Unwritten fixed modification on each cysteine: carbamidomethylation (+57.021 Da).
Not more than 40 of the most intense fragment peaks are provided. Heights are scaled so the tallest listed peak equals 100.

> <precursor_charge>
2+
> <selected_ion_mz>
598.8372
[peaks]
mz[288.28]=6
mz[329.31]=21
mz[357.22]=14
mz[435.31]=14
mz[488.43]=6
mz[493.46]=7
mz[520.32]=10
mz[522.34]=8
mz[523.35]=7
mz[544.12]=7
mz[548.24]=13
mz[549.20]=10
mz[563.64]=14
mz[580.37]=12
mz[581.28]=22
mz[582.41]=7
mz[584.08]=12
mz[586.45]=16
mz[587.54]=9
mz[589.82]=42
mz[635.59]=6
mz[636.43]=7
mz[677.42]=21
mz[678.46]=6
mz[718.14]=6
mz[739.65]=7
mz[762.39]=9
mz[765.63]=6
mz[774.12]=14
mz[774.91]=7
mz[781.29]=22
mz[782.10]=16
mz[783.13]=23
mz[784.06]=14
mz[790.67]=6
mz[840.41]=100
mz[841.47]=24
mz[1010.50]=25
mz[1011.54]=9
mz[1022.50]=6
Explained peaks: y2 +LR (288.28), y3 +F (435.31), y4 +L (548.24), y5 +E (677.42), y6 +Y (840.41), y8 +GI (1010.50), b4 (357.22), b5 +Y (520.32), b7 +EL (762.39), b9 +FL (1022.50), a4 (329.31), parent-H2O^2 (589.82), y5 13C (678.46), y6 13C (841.47), y8 13C (1011.54)
Proposed peptide: VSGIYELFLR [confident]
Error: -0.2 ppm | Intensity explained: 54% | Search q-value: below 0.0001 | Observed mass: 1195.660 Da | Residues whose order the peaks leave open: V1-S2, G3-I4

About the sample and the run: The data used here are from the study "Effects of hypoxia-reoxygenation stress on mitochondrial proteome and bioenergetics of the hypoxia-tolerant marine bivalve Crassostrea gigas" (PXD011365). The analysed material came from Magallana gigas. Sample details: material: gill mitochondria; extract: phosphoprotein-enriched mitochondrial proteins. Proteins were digested with trypsin. Expect fragment mass errors of up to 0.5 m/z.